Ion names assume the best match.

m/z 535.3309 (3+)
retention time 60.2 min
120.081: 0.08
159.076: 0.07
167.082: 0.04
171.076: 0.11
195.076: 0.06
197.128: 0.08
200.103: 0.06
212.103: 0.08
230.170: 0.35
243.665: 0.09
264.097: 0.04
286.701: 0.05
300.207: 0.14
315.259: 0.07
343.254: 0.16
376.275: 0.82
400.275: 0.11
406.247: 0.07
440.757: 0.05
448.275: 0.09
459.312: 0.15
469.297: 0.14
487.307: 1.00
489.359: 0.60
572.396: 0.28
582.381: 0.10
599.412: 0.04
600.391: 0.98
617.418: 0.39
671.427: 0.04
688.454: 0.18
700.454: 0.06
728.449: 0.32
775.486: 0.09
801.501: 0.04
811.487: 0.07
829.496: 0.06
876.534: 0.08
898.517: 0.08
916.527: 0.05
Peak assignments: y(1) (376.275); y(2) (489.359); y(3) (617.418); y(4) (688.454); y(5) (775.486); y(6) (876.534); b(1) (343.254); b(2) (400.275); b(3) (487.307); b(4) (600.391); b(5) (728.449); b(6) (829.496); b(7) (916.527); y(4)-NH3 (671.427); b(3)-H2O (469.297); b(4)-H2O (582.381); b(6)-H2O (811.487); b(7)-H2O (898.517); a(1) (315.259); a(3) (459.312); a(4) (572.396); a(5) (700.454); a(6) (801.501); int. SA (159.076); int. AQ (200.103); intact tag (230.170)
Sequence: (+229.16)-LGSIQTSAQLK(+229.16) 0.99
Molecular formula: C65[13C]8H128N16[15N]2O21; Calculated monoisotopic mass: 1602.9711 Da; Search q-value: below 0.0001

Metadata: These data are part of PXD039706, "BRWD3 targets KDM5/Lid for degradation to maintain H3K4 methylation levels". Biological source: Drosophila melanogaster. Sample conditions: material: embryos; time: 18-24 h after egg laying; extract: anti-HA immunoprecipitation; mixed conditions: BRWD3-HA IP and Oregon-R control IP, 3 replicates each. enzyme=trypsin. Instrument: Orbitrap Fusion; fragmentation: HCD.